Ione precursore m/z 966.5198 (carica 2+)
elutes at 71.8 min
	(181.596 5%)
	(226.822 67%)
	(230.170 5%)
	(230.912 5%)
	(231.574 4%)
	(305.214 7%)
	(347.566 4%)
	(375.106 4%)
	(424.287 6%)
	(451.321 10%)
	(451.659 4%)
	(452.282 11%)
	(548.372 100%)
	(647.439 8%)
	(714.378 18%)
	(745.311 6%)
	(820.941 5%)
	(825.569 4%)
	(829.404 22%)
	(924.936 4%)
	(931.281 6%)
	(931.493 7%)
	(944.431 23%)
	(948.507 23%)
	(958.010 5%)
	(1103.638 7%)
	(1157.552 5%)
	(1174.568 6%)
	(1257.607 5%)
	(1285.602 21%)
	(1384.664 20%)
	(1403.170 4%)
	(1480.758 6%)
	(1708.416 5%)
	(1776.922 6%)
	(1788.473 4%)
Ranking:
* [+304.2071]-FFDN[+0.9840]DVNQVPK[+304.2071] (secure)
Modifications: a TMTpro tag on the N-terminus, deamidation on N4 and a TMTpro tag on K11
Formula: C76[13C]14H136N16[15N]4O26
Calculated monoisotopic mass: 1931.0286 Da
Explained intensity: 61%
Assigned peaks:
451.321 y1
548.372 y2
647.439 y3
1103.638 y7
1480.758 y10
452.282 b1
714.378 b3
829.404 b4
944.431 b5
1157.552 b7
1285.602 b8
1384.664 b9
424.287 a1
1257.607 a8
958.010 precursor-NH3²⁺
305.214 whole tag

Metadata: Digestion of the proteins employed trypsin. Instrument of acquisition: Orbitrap Fusion Lumos.